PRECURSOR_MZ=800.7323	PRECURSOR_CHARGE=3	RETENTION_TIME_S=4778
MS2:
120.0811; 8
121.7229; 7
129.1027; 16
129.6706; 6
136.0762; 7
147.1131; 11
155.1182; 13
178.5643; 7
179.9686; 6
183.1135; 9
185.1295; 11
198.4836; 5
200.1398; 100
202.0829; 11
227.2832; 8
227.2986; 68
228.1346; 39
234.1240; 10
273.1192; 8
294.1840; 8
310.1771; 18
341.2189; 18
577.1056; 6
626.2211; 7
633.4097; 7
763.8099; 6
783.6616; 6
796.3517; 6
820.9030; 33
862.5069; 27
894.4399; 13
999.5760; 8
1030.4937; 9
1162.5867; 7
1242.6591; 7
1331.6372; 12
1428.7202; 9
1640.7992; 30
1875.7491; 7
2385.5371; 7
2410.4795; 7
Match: NILASNFPDGEENHPQTLLYK
Confidence in the match: confident
PTMs: none
Chemical formula: C107H162N28O35
Calculated monoisotopic mass: 2399.1757 Da
Mass error: -0.3 ppm
Intensity explained: 63%
Precursor neutral mass: 2399.175 Da
Order not fixed by the main ion series: N1-I2, A4-N6, P8-D9, G10-E11, E12-N13, P15-L19
Fragment ions:
* 200.1398 = a2
* 228.1346 = b2
* 820.9030 = y14++
* 1640.7992 = y14
* 862.5069 = y7
* 341.2189 = b3
* 310.1771 = y2
* 129.1027 = y1-H2O
* 894.4399 = y15++
* 147.1131 = y1
* 185.1295 = int. LA
* 202.0829 = int. SN
* 1030.4937 = y18++
* 1428.7202 = y12
* 120.0811 = imm F
* 999.5760 = y8
* 273.1192 = int. ASN
* 136.0762 = imm Y
* 1242.6591 = y10

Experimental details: Origin (species): Arabidopsis thaliana. Sample conditions: strain: Col-0; material: seedlings, 7-day-old; extract: streptavidin pull-down of biotinylated proteins, on-bead trypsin digest. Digest: trypsin. Peptides were fragmented with HCD and the spectra were recorded on Orbitrap Exploris 480.